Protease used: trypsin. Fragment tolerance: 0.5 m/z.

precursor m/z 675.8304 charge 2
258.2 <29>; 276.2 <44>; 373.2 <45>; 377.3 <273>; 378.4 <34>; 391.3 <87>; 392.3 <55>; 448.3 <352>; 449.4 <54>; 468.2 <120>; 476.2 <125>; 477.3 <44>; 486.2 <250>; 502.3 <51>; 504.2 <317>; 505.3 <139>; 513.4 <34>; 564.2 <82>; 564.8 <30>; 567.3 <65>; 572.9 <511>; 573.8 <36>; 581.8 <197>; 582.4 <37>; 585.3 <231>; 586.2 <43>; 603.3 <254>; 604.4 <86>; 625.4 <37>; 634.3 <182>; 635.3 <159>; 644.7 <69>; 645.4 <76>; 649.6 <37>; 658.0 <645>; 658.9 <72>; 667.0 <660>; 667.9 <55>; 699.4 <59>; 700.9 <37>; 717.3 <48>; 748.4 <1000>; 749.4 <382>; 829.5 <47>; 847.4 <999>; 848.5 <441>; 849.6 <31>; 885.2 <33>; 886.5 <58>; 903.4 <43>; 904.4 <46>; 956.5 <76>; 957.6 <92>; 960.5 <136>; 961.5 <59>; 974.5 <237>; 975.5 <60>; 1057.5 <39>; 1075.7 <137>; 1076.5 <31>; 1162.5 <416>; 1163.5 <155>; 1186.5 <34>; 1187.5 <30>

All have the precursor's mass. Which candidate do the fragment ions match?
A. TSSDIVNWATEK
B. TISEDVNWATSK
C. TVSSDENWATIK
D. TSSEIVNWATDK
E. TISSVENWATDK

A.

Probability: 0.99
Peak labels: y3 (377.3); y4 (448.3); y5 (634.3); y6 (748.4); y7 (847.4); y8 (960.5); y9 (1075.7); y10 (1162.5); y10++ (581.8); y11++ (625.4); b4 (391.3); b5 (504.2); b6 (603.3); b7 (717.3); b8 (903.4); b9 (974.5); y7-H2O (829.5); y10-H2O++ (572.9); b4-H2O (373.2); b5-H2O (486.2); b6-H2O (585.3); b7-H2O (699.4); b8-NH3 (886.5); b9-H2O (956.5); b11-H2O (1186.5); a5 (476.2); precursor-H2O++ (667.0); y3 M+1 (378.4); y4 M+1 (449.4); b5 M+1 (505.3); b6-H2O M+1 (586.2); b6 M+1 (604.4); y6 M+1 (749.4); y7 M+1 (848.5); y8 M+1 (961.5); b9 M+1 (975.5); y9 M+1 (1076.5); y10 M+1 (1163.5)